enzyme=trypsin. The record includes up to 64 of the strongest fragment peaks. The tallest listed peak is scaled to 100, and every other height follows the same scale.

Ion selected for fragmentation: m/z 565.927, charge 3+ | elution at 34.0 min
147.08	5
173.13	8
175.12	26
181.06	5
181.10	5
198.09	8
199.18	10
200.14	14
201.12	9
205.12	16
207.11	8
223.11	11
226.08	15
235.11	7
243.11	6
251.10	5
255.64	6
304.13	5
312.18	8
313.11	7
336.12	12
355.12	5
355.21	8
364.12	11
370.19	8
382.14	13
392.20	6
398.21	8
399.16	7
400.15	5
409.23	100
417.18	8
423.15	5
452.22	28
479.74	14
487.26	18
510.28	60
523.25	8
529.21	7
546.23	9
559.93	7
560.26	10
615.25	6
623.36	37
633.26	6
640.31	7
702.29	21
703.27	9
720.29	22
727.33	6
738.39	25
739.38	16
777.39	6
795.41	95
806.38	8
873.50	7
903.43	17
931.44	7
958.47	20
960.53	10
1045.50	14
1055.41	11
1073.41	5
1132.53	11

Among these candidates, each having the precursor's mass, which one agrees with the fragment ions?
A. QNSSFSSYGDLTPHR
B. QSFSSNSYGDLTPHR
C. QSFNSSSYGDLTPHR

Candidate A: QNSSFSSYGDLTPHR. Counting the matched b and y ions gives 20 for A, 15 for B and 16 for C.

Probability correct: 0.99
Matched peaks:
- y1, 175.12
- y2, 312.18
- y3, 409.23
- y3++, 205.12
- y4, 510.28
- y4++, 255.64
- y5, 623.36
- y6, 738.39
- y7, 795.41
- y7++, 398.21
- y8, 958.47
- y8++, 479.74
- y9, 1045.50
- y9++, 523.25
- y10, 1132.53
- y11++, 640.31
- y13++, 727.33
- b2, 243.11
- b4, 417.18
- b10, 1073.41
- y3-NH3, 392.20
- y7-H2O, 777.39
- b2-NH3, 226.08
- b3-NH3, 313.11
- b4-H2O, 399.16
- b4-NH3, 400.15
- b5-H2O, 546.23
- b6-H2O, 633.26
- b7-H2O, 720.29
- b10-H2O, 1055.41
- prec-H2O+++, 559.93
- prec-NH3+++, 560.26
- internal-SF-CO, 207.11
- internal-SY-CO, 223.11
- internal-SF, 235.11
- internal-SY, 251.10
- internal-YGD, 336.12
- internal-SYGD, 423.15